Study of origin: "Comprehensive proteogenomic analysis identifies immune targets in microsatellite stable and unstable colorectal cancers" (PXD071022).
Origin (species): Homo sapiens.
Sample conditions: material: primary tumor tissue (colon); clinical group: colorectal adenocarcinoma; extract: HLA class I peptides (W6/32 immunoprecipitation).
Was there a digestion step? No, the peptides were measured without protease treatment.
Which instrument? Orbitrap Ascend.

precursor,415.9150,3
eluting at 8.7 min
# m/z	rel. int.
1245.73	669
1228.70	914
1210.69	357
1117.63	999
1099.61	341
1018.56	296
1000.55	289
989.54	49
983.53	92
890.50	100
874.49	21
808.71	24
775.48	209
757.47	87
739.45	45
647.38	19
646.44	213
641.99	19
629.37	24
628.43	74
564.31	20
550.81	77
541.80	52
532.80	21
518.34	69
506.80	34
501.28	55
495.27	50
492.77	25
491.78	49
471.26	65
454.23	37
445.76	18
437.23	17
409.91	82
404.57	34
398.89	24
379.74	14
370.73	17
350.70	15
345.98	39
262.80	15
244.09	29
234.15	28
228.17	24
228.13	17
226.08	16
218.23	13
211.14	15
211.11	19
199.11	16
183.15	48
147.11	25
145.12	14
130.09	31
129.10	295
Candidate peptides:
  KVQDEKRKSK 0.99
Mods: none
Molecular formula: C52H96N18O17
Error: +2.5 ppm
Matched intensity: 62%
Cleavages seen: 8 of 9
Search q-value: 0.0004
Organism: Homo sapiens
Order taken from the database: R7-K8
Peak identities: [(147.11, "y1 +K"), (234.15, "y2 +S"), (518.34, "y4 +RK"), (646.44, "y5 +K"), (775.48, "y6 +E"), (890.50, "y7 +D"), (445.76, "y7 2+"), (1018.56, "y8 +Q"), (1117.63, "y9 +V"), (228.17, "b2 +KV"), (471.26, "b4 +QD"), (506.80, "b8 2+"), (129.10, "y1-H2O"), (130.09, "y1-NH3"), (628.43, "y5-H2O"), (757.47, "y6-H2O"), (1000.55, "y8-H2O"), (501.28, "y8-NH3 2+"), (550.81, "y9-NH3 2+"), (211.14, "b2-NH3"), (454.23, "b4-NH3"), (541.80, "b9-NH3 2+"), (409.91, "parent-H2O 3+"), (1245.73, "parent"), (228.13, "int VQ"), (244.09, "int QD")]